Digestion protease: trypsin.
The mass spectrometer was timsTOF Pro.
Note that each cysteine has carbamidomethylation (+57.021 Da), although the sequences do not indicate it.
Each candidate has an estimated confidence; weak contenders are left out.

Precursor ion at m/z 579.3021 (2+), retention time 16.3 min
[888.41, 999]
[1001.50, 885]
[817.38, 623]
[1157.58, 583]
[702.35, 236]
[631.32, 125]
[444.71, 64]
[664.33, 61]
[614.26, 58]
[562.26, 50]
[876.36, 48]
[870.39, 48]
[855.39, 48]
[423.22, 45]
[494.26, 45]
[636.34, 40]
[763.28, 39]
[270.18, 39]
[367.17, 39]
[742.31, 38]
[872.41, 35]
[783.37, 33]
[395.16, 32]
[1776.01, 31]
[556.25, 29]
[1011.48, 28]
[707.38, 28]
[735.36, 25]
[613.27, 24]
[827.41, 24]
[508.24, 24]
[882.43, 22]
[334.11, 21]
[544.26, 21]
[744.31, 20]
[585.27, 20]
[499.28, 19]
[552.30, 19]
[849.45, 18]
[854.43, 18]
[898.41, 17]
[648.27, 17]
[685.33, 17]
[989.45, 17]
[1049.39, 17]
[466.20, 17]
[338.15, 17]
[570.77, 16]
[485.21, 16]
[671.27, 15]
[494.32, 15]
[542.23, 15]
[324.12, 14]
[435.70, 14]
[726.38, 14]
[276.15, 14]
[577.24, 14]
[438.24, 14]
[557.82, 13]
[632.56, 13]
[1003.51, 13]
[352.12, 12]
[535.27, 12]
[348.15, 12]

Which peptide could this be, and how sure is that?
GVIADAHAFEK 99%

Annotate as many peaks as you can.
b3 270.18; y2 276.15; internal DAH 324.12; internal AFE 348.15; internal ADAH 395.16; y3 423.22; y8-H2O^2 435.70; y8^2 444.71; y4 494.26; y5 631.32; a7 636.34; b7 664.33; y6-NH3 685.33; y6 702.35; b8 735.36; y7 817.38; y8-H2O 870.39; b9 882.43; y8 888.41; y9 1001.50; b10 1011.48; precursor 1157.58

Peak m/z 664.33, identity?
Assignment for m/z 664.33: b7, i.e. the first 7 residues (GVIADAH), charge 1+.

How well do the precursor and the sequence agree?
Theoretical m/z 579.3011; mass error +1.7 ppm.

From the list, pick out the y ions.
y2, y3, y4, y5, y6, y7, y8 and y9.